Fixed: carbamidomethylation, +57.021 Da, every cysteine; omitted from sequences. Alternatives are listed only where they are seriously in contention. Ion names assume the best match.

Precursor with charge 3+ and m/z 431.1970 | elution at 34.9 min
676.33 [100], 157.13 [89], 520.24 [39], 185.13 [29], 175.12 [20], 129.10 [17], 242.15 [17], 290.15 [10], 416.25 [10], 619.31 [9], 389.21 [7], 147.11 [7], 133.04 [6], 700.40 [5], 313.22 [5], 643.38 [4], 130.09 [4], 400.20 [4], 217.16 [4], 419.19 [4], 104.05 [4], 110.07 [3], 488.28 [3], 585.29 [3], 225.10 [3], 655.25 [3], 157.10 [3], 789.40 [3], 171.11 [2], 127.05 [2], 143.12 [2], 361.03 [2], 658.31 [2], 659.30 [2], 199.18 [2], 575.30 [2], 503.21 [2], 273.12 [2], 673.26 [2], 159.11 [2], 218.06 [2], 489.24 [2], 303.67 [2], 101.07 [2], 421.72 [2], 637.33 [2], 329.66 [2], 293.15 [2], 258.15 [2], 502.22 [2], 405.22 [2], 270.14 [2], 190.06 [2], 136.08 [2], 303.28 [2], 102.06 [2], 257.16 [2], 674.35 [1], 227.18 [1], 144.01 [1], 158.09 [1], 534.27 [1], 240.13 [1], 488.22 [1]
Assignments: [(101.07, "Q immonium"), (102.06, "E immonium"), (104.05, "M immonium"), (110.07, "H immonium"), (129.10, "y(1)-H2O"), (130.09, "y(1)-NH3"), (147.11, "y(1)"), (225.10, "b(2)"), (257.16, "y(2)-H2O"), (258.15, "y(2)-NH3"), (389.21, "y(4)"), (488.28, "y(5)"), (655.25, "b(6)-H2O"), (673.26, "b(6)")]
Proposed sequence: SHSMETMVGGQK (90%)
Mods: none | Molecular formula: C51H86N16O19S2 | Explained intensity: 12% | Bond coverage: 5 of 11 | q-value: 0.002 | Protein: Rap1 GTPase-activating protein 2 (RAP1GAP2, Q684P5) | Location: 505-516 | Taxon: Homo sapiens | Order taken from the database: S1-H2, S3-T6, G9-Q11
Probable co-eluting peptide: ALGVTEDR/2 at m/z 430.73, with y(1) 175.12, b(2) 185.13, b(3) 242.15, y(2) 290.15, y(3) 419.19, y(4) 520.24, y(5) 619.31, y(6) 676.33

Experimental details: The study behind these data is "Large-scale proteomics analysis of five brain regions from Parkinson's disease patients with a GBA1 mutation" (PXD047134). Species: Homo sapiens. The sample: material: brain tissue; clinical group: idiopathic Parkinson's disease. Protease for the digest: trypsin. Which instrument and fragmentation? Q Exactive HF and HCD.